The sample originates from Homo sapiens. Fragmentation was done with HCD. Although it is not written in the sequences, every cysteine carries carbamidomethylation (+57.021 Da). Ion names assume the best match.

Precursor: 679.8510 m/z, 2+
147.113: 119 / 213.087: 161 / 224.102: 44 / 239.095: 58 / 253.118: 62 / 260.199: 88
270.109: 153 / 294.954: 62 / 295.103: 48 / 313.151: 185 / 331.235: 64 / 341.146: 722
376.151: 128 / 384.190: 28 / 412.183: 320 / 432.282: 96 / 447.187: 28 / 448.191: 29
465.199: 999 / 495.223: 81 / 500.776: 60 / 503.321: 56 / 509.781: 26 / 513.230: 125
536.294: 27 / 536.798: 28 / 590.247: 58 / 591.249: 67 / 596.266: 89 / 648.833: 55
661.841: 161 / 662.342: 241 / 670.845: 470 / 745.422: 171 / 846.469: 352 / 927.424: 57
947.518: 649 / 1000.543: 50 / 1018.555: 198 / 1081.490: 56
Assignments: 341.15 b4 | 947.52 y9 | 670.85 precursor-H2O²⁺ | 846.47 y8 | 412.18 b5 | 1018.56 y10 | 313.15 a4 | 745.42 y7 | 270.11 b3 | 513.23 b6 | 147.11 y1 | 432.28 y4 | 596.27 b7-H2O | 260.20 y2 | 495.22 b6-H2O | 331.24 y3 | 500.78 y10-H2O²⁺ | 927.42 b10 | 503.32 y5 | 1081.49 b12-H2O | 1000.54 y10-H2O | 384.19 a5 | 536.80 y11-H2O²⁺ isotope | 536.29 y11-H2O²⁺ | 509.78 y10²⁺
Plausible peptides:
1) (pyro)-QSAAATTNQATALK 0.99
Modified residues: cyclisation to pyroglutamate on the N-terminus
Calculated mass: 1357.6838 Da
Bonds covered: 10 of 13
Observed mass: 1357.687 Da
Order not fixed by the main ion series: Q1-A3, N8-Q9